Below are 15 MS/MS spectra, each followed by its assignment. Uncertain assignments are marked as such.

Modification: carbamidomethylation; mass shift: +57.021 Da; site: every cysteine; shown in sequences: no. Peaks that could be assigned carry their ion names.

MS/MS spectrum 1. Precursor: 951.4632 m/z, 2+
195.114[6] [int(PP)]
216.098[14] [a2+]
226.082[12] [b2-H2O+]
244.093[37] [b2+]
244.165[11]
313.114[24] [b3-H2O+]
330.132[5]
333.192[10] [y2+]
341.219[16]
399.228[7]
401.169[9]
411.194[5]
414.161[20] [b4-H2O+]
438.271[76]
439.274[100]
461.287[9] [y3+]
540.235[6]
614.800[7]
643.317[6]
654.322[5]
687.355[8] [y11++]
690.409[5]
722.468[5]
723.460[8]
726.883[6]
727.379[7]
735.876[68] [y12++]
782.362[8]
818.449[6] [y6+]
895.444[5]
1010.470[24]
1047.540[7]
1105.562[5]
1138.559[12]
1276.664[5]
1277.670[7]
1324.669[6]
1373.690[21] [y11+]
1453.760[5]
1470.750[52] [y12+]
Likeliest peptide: NESTPPSEELELDKWK
Confidence: probable

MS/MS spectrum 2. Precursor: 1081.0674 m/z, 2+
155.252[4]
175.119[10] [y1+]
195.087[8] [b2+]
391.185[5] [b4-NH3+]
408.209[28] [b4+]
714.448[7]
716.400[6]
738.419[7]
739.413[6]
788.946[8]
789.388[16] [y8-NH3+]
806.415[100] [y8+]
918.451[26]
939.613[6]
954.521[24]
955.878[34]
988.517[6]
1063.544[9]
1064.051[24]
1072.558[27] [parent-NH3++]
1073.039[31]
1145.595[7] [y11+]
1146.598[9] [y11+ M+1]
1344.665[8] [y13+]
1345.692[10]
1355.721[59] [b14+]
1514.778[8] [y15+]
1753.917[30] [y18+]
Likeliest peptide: GHGRPAAAVAQPLEPGPGPPER
Confidence: probable

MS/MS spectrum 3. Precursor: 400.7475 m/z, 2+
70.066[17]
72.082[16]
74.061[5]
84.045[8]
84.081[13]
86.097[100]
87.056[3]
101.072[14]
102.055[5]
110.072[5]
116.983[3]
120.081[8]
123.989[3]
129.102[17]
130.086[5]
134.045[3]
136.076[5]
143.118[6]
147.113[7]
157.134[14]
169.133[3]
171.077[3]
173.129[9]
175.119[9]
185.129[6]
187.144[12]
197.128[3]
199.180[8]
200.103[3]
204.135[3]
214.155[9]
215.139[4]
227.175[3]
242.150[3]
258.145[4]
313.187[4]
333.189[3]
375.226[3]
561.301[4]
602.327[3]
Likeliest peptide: no reliable match

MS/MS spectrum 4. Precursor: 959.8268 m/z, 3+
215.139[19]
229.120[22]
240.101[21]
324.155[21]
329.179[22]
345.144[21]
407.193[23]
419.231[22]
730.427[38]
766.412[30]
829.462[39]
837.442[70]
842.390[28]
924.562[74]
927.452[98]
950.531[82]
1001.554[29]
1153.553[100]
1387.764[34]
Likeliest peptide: not identified

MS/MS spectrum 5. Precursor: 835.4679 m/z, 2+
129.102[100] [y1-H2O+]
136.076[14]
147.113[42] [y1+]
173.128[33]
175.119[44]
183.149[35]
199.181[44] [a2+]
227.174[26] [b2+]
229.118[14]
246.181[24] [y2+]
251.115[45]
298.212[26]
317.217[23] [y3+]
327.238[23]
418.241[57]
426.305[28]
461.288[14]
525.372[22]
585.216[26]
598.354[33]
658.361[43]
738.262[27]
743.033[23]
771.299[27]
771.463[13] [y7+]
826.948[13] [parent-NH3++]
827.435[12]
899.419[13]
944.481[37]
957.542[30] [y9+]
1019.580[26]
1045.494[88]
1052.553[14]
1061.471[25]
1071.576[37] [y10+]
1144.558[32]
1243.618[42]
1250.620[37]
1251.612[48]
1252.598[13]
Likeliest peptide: LLEDKNGEVQNLAVK
Confidence: favoured

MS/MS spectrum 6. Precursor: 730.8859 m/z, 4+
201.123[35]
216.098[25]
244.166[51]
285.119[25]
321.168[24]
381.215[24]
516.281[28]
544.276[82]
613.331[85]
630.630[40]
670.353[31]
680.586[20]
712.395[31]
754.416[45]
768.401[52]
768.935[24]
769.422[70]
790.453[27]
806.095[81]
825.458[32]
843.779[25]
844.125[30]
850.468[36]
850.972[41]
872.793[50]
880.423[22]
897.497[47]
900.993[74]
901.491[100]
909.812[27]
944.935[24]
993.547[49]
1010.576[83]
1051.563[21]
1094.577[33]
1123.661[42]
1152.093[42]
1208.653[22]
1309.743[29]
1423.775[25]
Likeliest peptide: no reliable match

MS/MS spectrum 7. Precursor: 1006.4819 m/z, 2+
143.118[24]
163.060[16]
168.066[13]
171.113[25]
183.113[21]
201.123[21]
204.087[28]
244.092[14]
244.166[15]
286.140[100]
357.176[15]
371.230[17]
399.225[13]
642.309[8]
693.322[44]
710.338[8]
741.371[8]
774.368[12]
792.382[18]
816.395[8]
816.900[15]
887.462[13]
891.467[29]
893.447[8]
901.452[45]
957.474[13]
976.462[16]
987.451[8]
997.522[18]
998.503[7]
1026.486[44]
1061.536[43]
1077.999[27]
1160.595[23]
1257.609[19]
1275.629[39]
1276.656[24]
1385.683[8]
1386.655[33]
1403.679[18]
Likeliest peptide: none found

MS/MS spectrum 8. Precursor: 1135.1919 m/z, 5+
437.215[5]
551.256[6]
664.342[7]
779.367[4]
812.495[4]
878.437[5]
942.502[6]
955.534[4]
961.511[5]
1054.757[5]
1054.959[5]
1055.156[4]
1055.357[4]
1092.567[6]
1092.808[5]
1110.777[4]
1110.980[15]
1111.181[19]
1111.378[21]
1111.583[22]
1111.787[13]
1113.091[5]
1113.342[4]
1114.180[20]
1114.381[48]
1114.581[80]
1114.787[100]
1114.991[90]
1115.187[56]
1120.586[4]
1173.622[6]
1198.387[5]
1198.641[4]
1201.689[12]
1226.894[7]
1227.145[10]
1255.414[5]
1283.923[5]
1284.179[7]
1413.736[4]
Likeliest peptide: unassigned

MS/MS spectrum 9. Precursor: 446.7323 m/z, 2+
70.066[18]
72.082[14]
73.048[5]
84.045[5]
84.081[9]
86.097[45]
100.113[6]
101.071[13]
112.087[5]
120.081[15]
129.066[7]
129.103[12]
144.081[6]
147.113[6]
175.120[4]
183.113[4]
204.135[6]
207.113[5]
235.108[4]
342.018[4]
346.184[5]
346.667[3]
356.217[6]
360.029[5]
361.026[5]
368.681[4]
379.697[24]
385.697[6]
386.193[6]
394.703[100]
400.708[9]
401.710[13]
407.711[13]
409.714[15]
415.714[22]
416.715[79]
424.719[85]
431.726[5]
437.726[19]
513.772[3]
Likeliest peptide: no reliable match

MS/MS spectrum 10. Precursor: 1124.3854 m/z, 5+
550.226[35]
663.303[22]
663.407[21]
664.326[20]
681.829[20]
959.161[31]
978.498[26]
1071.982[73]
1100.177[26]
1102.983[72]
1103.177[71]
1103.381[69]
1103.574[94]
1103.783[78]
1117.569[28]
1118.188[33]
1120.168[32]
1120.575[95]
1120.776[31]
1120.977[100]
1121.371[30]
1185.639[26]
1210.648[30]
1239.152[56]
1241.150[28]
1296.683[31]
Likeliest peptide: unknown

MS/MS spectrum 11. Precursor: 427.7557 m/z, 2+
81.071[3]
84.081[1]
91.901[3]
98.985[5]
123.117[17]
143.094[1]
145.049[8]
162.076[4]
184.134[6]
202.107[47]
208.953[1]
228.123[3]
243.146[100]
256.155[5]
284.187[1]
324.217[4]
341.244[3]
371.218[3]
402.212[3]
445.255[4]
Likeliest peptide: none found

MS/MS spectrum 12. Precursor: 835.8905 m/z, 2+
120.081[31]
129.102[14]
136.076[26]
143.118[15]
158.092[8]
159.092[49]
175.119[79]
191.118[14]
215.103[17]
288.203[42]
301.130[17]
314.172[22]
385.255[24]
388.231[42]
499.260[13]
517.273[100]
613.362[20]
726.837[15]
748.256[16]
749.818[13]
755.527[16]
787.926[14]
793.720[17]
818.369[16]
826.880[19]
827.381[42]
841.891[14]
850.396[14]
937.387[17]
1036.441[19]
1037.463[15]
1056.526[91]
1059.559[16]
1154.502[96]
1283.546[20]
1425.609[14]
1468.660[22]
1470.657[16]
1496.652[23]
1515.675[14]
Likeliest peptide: unidentified

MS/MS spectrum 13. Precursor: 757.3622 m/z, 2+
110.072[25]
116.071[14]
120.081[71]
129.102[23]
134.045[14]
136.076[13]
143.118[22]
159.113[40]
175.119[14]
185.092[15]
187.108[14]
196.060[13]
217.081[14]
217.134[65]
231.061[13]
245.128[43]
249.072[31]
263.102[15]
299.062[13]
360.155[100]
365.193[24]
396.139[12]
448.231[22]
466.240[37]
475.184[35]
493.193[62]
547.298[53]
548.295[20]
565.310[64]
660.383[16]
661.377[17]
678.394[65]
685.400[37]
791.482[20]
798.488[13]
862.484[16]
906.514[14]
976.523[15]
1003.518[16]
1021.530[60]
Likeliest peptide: no confident match

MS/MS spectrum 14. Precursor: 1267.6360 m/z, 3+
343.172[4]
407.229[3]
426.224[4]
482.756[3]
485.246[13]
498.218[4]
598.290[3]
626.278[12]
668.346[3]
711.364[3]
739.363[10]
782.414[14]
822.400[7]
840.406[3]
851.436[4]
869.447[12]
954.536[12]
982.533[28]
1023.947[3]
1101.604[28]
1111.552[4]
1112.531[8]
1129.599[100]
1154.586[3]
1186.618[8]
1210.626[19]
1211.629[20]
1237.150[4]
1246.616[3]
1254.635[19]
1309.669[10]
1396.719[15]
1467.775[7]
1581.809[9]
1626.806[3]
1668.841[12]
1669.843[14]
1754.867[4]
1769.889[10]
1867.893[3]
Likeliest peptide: no peptide assigned

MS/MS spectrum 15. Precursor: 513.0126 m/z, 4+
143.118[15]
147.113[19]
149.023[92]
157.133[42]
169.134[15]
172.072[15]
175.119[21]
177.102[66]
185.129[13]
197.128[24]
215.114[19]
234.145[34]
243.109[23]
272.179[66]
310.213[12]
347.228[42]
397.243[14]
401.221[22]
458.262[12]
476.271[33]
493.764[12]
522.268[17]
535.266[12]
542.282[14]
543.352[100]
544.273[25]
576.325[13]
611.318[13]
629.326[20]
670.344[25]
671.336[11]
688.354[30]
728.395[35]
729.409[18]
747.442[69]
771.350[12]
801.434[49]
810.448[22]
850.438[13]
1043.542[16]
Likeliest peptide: no confident match

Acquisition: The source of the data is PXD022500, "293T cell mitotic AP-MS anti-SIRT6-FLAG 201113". The sample comes from Homo sapiens. Recorded for this sample: strain: HEK293T; material: cells; treatment: paclitaxel (mitotic arrest); time: mitosis; medium: DMEM with 10% fetal bovine serum; extract: anti-FLAG immunoprecipitation, in-gel digest. The proteins had been digested by trypsin. Mass spectrometer: Q Exactive HF. Fragmentation method: HCD.